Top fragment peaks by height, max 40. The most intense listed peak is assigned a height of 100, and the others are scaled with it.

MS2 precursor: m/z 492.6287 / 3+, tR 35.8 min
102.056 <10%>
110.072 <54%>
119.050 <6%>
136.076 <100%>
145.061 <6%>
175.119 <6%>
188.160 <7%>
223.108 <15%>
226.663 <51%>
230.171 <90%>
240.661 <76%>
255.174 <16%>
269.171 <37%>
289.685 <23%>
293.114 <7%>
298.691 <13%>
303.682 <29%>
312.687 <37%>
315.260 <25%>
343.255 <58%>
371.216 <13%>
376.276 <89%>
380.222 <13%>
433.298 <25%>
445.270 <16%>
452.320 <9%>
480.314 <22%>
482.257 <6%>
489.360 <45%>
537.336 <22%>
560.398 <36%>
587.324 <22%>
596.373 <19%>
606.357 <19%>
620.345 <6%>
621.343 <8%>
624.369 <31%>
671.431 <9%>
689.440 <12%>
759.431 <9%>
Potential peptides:
1. (tmt)-LHGSYEALK(tmt) | very strong, 99%
Modifications: a TMT 6/10/11-plex tag on the N-terminus and a TMT 6/10/11-plex tag on K9
Matched intensity: 77%
Bond coverage: 8 of 8
Protein match: Calpain-3 (Capn3, Q64691)
Location: 212-220
Taxon: Mus musculus
Measured neutral mass: 1474.864 Da
Order not shown by the fragments: none
Ion assignments: y1 376.276, y2 489.360, y3 560.398, y4 689.440, b1 343.255, b2 480.314, b2^2+ 240.661, b3 537.336, b3^2+ 269.171, b4 624.369, b4^2+ 312.687, y4-18 671.431, b4-18 606.357, b4-18^2+ 303.682, a1 315.260, a2 452.320, a4 596.373, internal GS 145.061, internal YE 293.114, immonium E 102.056, immonium H 110.072, immonium Y 136.076, intact tag 230.171

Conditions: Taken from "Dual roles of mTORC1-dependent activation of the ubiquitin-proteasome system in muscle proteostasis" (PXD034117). The analysed material came from Mus musculus. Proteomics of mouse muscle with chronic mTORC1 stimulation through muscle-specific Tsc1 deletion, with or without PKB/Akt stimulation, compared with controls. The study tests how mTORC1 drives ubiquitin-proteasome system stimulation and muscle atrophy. The sample: material: skeletal muscle. Cleaved with trypsin. Instrument | Q Exactive HF.